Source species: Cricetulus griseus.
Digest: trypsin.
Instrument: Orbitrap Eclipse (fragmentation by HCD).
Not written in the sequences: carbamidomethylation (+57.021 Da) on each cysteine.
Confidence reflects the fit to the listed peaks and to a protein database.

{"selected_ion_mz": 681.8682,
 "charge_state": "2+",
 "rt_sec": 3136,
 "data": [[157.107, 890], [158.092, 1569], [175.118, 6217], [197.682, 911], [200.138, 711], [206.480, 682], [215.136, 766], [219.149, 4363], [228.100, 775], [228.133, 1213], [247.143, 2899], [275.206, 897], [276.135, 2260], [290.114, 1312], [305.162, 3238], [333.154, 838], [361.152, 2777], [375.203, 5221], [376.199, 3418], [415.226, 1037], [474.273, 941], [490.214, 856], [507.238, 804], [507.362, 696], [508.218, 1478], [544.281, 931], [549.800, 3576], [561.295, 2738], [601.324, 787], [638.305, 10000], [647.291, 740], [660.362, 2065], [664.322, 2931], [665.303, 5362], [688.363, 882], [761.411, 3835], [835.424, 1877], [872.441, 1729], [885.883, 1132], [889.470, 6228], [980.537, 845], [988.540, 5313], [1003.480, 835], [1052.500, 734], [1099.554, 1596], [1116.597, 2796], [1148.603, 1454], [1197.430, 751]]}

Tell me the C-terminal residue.
K = lysine.

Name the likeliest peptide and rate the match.
VFQVQTVQQASK 99%

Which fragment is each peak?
{"internal-QV-CO": 200.138, "a2": 219.149, "internal-QV": 228.133, "b2": 247.143, "internal-FQ": 276.135, "b3": 375.203, "y4-H2O": 415.226, "b4": 474.273, "y10-H2O^2": 549.800, "y5": 561.295, "y6": 660.362, "y7": 761.411, "y8-NH3": 872.441, "y8": 889.470, "y9": 988.540, "y10": 1116.597}

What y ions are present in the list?
y5, y6, y7, y8, y9 and y10.